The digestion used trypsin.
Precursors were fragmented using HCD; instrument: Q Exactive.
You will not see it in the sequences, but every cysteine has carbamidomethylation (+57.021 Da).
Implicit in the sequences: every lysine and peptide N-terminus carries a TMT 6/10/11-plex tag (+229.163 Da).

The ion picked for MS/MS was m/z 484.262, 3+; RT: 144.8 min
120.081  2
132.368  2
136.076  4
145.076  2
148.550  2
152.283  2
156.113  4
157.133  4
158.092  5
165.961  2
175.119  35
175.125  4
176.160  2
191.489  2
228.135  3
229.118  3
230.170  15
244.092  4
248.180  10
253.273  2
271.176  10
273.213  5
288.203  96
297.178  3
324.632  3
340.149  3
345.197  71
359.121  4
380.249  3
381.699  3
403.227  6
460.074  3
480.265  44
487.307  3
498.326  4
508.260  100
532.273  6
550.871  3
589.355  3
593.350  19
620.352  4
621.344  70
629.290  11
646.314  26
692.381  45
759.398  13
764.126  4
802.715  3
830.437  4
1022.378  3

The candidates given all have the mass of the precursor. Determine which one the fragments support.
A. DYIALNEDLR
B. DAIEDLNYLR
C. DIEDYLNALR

A, i.e. DYIALNEDLR. How many b and y ions does each candidate match? 11 for A, 3 for B and 3 for C.

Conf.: probable
Runners-up: DYLALNEDLR - unlikely
Identified fragments (top candidate): [(136.076, "imm Y"), (158.092, "y1-NH3"), (175.119, "y1"), (228.135, "int. LN"), (229.118, "int. DL"), (230.170, "whole tag"), (244.092, "int. NE"), (271.176, "y2-NH3"), (288.203, "y2"), (345.197, "b1"), (359.121, "int. NED"), (403.227, "y3"), (480.265, "a2"), (508.260, "b2"), (532.273, "y4"), (593.350, "a3"), (621.344, "b3"), (629.290, "y5-NH3"), (646.314, "y5"), (692.381, "b4"), (759.398, "y6"), (830.437, "y7")]